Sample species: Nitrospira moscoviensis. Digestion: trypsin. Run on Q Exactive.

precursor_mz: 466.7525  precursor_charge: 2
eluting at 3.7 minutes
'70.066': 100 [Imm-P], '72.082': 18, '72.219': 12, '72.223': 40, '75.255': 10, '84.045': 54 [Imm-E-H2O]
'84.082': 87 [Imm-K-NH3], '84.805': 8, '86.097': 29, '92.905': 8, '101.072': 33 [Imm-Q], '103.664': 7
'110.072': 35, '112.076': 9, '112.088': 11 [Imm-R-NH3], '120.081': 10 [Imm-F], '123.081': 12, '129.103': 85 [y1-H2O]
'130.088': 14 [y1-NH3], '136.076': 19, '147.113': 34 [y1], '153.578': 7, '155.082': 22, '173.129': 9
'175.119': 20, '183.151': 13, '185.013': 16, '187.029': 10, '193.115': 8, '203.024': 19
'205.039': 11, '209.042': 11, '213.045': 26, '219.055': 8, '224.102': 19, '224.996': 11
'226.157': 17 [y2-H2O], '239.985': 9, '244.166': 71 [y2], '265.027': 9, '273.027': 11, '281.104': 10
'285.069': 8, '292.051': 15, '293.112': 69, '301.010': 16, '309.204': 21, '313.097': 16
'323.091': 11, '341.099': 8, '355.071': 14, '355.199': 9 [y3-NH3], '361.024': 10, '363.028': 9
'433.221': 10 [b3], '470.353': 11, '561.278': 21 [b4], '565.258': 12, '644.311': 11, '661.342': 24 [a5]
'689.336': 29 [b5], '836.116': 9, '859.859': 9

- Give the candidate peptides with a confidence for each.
  * RFEQQPK | 95%

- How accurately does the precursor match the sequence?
  +3.1 ppm, based on a calculated m/z of 466.7511.

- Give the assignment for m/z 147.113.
  m/z: 147.113 | Ion: y1 | Description: the last residue (K), charge 1+

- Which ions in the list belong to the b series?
  b3, b4 and b5.

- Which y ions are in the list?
  y1 and y2.